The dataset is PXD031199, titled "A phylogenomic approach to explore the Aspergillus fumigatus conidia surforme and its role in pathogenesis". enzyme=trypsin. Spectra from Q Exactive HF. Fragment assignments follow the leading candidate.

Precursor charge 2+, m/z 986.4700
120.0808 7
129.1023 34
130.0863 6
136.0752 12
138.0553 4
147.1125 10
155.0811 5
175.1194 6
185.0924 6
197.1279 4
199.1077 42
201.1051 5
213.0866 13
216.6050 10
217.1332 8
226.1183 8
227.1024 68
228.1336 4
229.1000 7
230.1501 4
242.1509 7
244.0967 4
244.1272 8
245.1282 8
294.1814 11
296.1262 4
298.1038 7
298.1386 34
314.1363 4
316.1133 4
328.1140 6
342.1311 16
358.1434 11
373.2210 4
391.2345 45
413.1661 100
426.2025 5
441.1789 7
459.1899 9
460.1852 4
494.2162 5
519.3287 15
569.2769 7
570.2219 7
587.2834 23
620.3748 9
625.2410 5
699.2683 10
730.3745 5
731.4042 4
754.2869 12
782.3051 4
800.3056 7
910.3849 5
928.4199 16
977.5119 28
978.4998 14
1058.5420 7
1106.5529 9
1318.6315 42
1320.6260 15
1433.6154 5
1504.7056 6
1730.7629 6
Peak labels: {"immonium F": 120.0808, "y1-H2O": 129.1023, "y1-NH3": 130.0863, "y1": 147.1125, "b3": 242.1509, "y2": 294.1814, "internal EAD-H2O": 298.1038, "internal PEA": 298.1386, "internal EAD": 316.1133, "internal DPD": 328.1140, "internal PDE": 342.1311, "internal EPM": 358.1434, "y3-H2O": 373.2210, "y3": 391.2345, "internal PEAD": 413.1661, "internal PMET": 459.1899, "y4": 519.3287, "internal PDEPM": 570.2219, "internal PMETK": 587.2834, "y5": 620.3748, "internal PDEPME": 699.2683, "y6-H2O": 731.4042, "y8": 977.5119, "y9": 1106.5529, "y11": 1318.6315, "y13": 1504.7056}
Peptide candidates:
* GAIPEADPDEPMETKPFK (99%)
PTMs: none
Chemical formula: C87H134N20O30S
Theoretical neutral mass: 1970.9295 Da
Mass error: -2.1 ppm
Bond coverage: 10 of 17
Residues whose order the peaks leave open: G1-I3, P4-E5, A6-D7, P8-D9, P11-E13